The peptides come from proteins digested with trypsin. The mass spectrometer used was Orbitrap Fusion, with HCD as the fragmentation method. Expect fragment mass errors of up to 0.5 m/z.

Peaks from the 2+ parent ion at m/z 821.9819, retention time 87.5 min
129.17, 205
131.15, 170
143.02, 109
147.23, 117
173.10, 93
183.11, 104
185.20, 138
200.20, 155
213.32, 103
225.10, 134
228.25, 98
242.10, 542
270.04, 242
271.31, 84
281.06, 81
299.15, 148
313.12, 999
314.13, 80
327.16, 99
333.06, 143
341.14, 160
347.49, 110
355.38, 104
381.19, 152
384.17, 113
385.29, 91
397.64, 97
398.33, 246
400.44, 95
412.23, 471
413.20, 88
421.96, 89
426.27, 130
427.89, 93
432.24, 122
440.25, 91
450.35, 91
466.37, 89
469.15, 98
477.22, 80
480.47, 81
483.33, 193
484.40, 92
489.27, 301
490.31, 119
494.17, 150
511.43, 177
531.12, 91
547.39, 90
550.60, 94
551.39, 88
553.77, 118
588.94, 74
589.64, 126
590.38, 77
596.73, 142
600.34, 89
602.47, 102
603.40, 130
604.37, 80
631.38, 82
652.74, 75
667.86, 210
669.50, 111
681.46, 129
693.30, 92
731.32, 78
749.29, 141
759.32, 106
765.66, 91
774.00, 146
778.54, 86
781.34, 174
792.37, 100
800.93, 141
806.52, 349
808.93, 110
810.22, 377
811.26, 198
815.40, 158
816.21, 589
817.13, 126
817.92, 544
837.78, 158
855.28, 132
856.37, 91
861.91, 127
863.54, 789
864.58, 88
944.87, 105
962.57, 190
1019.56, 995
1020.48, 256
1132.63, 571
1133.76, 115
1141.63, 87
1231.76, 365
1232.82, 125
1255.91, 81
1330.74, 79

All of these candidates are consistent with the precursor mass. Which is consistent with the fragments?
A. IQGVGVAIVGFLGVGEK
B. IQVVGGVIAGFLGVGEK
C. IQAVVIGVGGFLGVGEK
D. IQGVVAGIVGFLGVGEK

Option: C; peptide: IQAVVIGVGGFLGVGEK.

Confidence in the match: 0.99
Interpreted peaks: y1-H2O (129.17); y1 (147.23); b2-NH3 (225.10); b2 (242.10); b3 (313.12); y3 (333.06); b4 (412.23); b4 iso1 (413.20); y4 (432.24); a5 (483.33); y5 (489.27); y5 iso1 (490.31); b5-NH3 (494.17); b5 (511.43); y6 (602.47); b7 (681.46); y7-H2O (731.32); y7 (749.29); y16(2+) (765.66); y8 (806.52); y9 (863.54); y9 iso1 (864.58); y10 (962.57); y11 (1019.56); y11 iso1 (1020.48); y12 (1132.63); y12 iso1 (1133.76); y13 (1231.76); y13 iso1 (1232.82); y14 (1330.74)